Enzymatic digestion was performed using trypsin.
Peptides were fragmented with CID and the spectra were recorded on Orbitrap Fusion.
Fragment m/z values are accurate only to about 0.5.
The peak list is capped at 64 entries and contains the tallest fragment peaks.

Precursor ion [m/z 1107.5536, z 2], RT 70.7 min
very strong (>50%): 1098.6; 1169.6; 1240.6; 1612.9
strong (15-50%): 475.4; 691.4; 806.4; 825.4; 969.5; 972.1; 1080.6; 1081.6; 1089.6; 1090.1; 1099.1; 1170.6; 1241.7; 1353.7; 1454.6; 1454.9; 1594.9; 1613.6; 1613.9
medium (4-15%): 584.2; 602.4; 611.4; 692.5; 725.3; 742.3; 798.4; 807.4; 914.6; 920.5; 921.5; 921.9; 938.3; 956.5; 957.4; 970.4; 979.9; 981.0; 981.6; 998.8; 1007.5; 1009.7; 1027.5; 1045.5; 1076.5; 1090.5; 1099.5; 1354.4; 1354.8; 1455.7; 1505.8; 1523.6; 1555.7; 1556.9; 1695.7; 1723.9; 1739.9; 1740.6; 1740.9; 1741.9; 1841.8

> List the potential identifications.
LSATTQGTTLAAEYDTDSKLK
Confidence: 99%

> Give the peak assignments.
| m/z | ion |
|---|---|
| 475.4 | y4 |
| 691.4 | y6 |
| 806.4 | y7 |
| 969.5 | y8 |
| 1169.6 | y10 |
| 1240.6 | y11 |
| 1353.7 | y12 |
| 1454.9 | y13 |
| 1555.7 | y14 |
| 1612.9 | y15 |
| 1841.8 | y17 |
| 921.5 | y17^2 |
| 972.1 | y18^2 |
| 1007.5 | y19^2 |
| 602.4 | b6 |
| 1045.5 | b11 |
| 1523.6 | b15 |
| 1739.9 | b17 |
| 1594.9 | y15-H2O |
| 1723.9 | y16-NH3 |
| 584.2 | b6-H2O |
| 742.3 | b8-H2O |
| 956.5 | b10-H2O |
| 1027.5 | b11-H2O |
| 1505.8 | b15-H2O |
| 692.5 | y6 13C |
| 807.4 | y7 13C |
| 957.4 | b10-H2O 13C |
| 970.4 | y8 13C |
| 1170.6 | y10 13C |
| 1241.7 | y11 13C |
| 1556.9 | y14 13C |

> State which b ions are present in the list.
b6, b11, b15 and b17.

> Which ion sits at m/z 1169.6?
The ion y10 accounts for m/z 1169.6: the last 10 residues (AEYDTDSKLK), charge 1+.

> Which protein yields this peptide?
Uncharacterized protein (AB1Y20_008974, A0AB34K2I1), residues 100 to 120.